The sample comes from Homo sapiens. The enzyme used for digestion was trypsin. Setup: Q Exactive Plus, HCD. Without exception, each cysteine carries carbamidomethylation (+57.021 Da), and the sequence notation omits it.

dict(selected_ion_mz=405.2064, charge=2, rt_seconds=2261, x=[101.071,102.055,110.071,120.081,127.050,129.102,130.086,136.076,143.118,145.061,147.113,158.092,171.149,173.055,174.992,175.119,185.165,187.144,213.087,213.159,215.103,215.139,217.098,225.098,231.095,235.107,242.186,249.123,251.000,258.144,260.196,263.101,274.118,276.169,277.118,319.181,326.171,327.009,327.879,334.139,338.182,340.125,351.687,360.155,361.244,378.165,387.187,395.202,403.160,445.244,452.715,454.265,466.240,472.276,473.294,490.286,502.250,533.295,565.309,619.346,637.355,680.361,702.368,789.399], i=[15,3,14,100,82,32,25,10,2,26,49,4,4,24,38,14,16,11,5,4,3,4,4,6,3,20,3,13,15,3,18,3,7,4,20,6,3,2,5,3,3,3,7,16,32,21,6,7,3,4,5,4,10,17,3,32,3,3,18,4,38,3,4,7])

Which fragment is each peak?
immonium E	102.055
immonium F	120.081
y1-H2O	129.102
y1-NH3	130.086
a2	145.061
y1	147.113
b2	173.055
int. TI-CO	187.144
int. ET-H2O	213.087
int. TI	215.139
int. ET	231.095
int. DF-CO	235.107
y2-H2O	242.186
int. FE-CO	249.123
y2	260.196
int. DF	263.101
int. FE	277.118
y5 2+	319.181
int. FET-H2O	360.155
y3	361.244
int. FET	378.165
y4-H2O	472.276
y4	490.286
y5-H2O	619.346
y5	637.355

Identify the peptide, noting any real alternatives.
GDFETIK
ID confidence: confident, 99%
Also possible: none
Likely also present: LVVDSHVQYR, 3+, precursor 405.89. Ions: y1 175.119, b2 213.159, y2 338.182, y3 466.240, y4 565.309, y5 702.368, y6 789.399